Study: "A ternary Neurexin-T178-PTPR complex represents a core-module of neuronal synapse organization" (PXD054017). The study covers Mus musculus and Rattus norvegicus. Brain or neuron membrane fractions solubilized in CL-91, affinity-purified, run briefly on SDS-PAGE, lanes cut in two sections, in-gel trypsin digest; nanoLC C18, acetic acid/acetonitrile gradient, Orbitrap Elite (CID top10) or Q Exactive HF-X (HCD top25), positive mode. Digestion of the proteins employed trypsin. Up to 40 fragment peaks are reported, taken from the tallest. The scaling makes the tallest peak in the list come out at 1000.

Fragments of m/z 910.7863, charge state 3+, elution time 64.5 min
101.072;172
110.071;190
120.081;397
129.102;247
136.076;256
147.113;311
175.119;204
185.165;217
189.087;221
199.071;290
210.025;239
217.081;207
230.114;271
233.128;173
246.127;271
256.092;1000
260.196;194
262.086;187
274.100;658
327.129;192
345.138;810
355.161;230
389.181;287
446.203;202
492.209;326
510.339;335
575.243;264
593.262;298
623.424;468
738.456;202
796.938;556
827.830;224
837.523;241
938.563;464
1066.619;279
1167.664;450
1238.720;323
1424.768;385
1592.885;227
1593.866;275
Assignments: 147.11 [y1], 260.20 [y2], 510.34 [y4], 623.42 [y5], 738.46 [y6], 837.52 [y7], 938.56 [y8], 1066.62 [y9], 1167.66 [y10], 1238.72 [y11], 1424.77 [y13], 1592.89 [y15], 796.94 [y15(2+)], 217.08 [b2], 274.10 [b3], 345.14 [b4], 492.21 [b5], 593.26 [b6], 129.10 [y1-18], 199.07 [b2-18], 256.09 [b3-18], 327.13 [b4-18], 575.24 [b6-18], 189.09 [a2], 230.11 [internal-TQ], 262.09 [internal-TC(cam)], 355.16 [internal-PAGE], 446.20 [internal-TC(cam)IA], 101.07 [imm. Q], 110.07 [imm. H], 120.08 [imm. F]
Shortlist:
1. DTGAFTC(cam)IASNPAGEATQTVDLHIIK	almost certain
Calculated mass: 2729.3330 Da | Error: +1.5 ppm | Matched intensity: 83% | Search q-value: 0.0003 | Neutral mass: 2729.337 Da | Order taken from the database: D1-T2, C7-N11, P12-A13, G14-E15, H23-I24